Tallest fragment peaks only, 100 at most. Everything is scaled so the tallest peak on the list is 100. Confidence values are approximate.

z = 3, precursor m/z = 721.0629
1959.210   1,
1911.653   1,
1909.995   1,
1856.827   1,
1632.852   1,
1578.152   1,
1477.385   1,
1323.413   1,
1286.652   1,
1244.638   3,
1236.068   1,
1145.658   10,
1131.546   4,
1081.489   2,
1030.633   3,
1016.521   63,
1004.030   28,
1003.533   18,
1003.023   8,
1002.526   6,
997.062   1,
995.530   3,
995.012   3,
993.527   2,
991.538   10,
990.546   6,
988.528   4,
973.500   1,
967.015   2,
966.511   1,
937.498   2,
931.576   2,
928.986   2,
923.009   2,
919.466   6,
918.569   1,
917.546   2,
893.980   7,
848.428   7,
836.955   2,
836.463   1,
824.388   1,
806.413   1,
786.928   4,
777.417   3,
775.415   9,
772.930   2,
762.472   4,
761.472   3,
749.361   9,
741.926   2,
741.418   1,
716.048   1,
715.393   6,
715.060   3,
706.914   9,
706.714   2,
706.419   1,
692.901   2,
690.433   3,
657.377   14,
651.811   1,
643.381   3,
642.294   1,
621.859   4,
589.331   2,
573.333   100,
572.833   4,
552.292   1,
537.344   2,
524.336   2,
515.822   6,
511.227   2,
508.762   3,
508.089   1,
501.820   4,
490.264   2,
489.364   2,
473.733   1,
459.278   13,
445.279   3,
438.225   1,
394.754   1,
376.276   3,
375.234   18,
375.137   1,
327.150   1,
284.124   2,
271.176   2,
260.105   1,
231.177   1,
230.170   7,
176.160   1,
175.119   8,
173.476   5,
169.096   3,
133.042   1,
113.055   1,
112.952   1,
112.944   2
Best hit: [+229.1629]-SK[+229.1629]GGELDPAVC[+57.0215]VDSLR
ID confidence: 0.99
Alternatives: nothing close
Mods: a TMT 6/10/11-plex tag on the N-terminus, a TMT 6/10/11-plex tag on K2 and carbamidomethylation on C11
Molecular formula: C86[13C]8H159N23[15N]2O30S
Calculated monoisotopic mass: 2160.1614 Da
Matched intensity: 63%
Backbone bonds with an ion: 12 of 15
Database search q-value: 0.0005
Organism: Chlamydomonas reinhardtii
Order taken from the database: S1-G4
Fragment matches:
175.119: y1
375.234: y3
490.264: y4
589.331: y5
749.361: y6
848.428: y7
919.466: y8
1016.521: y9
508.762: y9²⁺
1131.546: y10
1244.638: y11
394.754: b4²⁺
917.546: b5
459.278: b5²⁺
1030.633: b6
515.822: b6²⁺
1145.658: b7
573.333: b7²⁺
621.859: b8²⁺
657.377: b9²⁺
706.914: b10²⁺
786.928: b11²⁺
836.463: b12²⁺
893.980: b13²⁺
937.498: b14²⁺
271.176: y2-NH3
928.986: b14-NH3²⁺
715.060: parent-H2O³⁺
715.393: parent-NH3³⁺
169.096: PA internal
260.105: VC[+57.0215] internal
284.124: DPA internal
375.137: C[+57.0215]VD internal
642.294: PAVC[+57.0215]VD internal
133.042: Imm-C(cam)
230.170: tag ion

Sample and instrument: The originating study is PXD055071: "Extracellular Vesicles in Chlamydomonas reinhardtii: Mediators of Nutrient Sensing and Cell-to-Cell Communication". Origin (species): Chlamydomonas reinhardtii. Conditions of this sample: material: extracellular vesicles from culture medium. Enzyme: trypsin. The measurements used Orbitrap Fusion as the mass spectrometer and HCD for fragmentation.